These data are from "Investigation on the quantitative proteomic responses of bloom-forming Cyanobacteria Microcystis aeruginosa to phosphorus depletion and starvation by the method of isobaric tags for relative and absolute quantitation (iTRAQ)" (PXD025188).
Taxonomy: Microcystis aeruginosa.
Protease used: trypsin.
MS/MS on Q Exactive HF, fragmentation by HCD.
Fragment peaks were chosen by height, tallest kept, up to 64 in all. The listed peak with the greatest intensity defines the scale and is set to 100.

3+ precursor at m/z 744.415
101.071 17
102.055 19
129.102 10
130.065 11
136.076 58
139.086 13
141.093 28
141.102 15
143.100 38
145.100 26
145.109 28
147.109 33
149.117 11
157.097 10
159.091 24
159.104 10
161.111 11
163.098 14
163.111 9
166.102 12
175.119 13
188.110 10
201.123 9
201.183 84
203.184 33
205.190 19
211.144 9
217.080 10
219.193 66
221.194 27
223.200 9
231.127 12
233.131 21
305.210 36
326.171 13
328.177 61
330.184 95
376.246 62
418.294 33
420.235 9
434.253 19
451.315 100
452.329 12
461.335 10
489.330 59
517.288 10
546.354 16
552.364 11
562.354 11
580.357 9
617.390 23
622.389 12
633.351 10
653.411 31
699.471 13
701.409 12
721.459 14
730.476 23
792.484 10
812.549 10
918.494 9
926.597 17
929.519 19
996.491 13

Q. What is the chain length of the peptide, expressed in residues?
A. Peptide length = 15 residues.

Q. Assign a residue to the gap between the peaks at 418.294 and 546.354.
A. The residue mass of glutamine (Q) is 128.059, which matches the gap of 128.060.

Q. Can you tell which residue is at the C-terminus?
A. K, lysine.

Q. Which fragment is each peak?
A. 451.32 y1, 305.21 whole tag, 418.29 b1, 653.41 y3, 617.39 b3, 730.48 b4, 102.06 imm(E), 101.07 imm(Q), 546.35 b2, 552.36 y2

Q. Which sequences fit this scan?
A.
1. [iTRAQ8plex]-LQALFADEGDTITTK[iTRAQ8plex], 99%

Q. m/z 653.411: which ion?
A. At m/z 653.411: y3, corresponding to the last 3 residues (TTK), charge 1+.

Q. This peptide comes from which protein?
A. RNA-binding protein (MAE_02510, B0JM56), residues 20 to 34.